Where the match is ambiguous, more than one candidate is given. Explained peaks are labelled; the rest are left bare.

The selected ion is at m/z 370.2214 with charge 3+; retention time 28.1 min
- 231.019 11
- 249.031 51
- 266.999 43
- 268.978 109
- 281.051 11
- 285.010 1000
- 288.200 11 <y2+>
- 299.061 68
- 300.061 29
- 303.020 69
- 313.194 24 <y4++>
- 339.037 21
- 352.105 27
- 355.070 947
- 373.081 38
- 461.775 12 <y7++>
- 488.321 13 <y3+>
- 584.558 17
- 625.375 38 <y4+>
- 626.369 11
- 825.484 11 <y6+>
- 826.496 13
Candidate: VSPSIHK[+72.0211]LR
ID confidence: about even, 40%
Runners-up: nothing close
Neutral mass: 1107.642 Da

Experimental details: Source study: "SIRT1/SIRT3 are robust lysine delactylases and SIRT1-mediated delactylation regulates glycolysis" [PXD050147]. Taxon: Homo sapiens. Conditions of this sample: strain: HepG2; material: cells; health: hepatoblastoma; genotype: wild type; extract: lysine lactylation peptide enrichment (pan anti-Kla). The proteins had been digested by trypsin. Instrument and fragmentation method: Q Exactive HF, HCD.